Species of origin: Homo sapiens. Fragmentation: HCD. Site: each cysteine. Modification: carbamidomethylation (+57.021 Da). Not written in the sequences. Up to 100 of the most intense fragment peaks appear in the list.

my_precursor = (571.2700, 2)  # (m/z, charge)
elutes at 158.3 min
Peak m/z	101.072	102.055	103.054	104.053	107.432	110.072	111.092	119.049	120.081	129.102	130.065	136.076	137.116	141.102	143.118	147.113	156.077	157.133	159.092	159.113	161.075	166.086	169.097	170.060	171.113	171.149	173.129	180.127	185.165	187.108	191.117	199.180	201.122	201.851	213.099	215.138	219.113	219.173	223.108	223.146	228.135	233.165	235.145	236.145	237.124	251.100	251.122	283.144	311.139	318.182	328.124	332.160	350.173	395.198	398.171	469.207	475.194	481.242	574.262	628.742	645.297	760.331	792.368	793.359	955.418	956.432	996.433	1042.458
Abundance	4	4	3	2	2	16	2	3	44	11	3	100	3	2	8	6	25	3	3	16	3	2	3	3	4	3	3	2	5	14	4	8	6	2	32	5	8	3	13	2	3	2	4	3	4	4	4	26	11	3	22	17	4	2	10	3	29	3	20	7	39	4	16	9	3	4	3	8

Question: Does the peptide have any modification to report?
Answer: No, nothing to report.

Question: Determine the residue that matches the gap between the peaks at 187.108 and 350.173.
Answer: Spacing 163.065 -> tyrosine (Y), residue mass 163.063.

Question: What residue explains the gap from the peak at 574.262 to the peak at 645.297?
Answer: The gap equals 71.035 and corresponds to alanine (A), which has a residue mass of 71.037.

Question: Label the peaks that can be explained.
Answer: 156.077 [y(1) +H]; 213.099 [y(2) +G]; 328.124 [y(3) +D]; 475.194 [y(4) +F]; 574.262 [y(5) +V]; 645.297 [y(6) +A]; 792.368 [y(7) +F]; 955.418 [y(8) +Y]; 1042.458 [y(9) +S]; 187.108 [b(2) +VS]; 350.173 [b(3) +Y]; 469.207 [y(8)-H2O^2]; 169.097 [b(2)-H2O]; 332.160 [b(3)-H2O]; 159.113 [a(2)]; 143.118 [int AV-CO]; 171.113 [int AV]; 191.117 [int FA-CO]; 219.113 [int FA]; 283.144 [int YF-CO]; 311.139 [int YF]; 318.182 [int FAV]; 398.171 [int SYF]; 481.242 [int YFAV]; 110.072 [immonium H]; 120.081 [immonium F]; 136.076 [immonium Y]

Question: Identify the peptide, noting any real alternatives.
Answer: VSYFAVFDGH (confidence 0.99)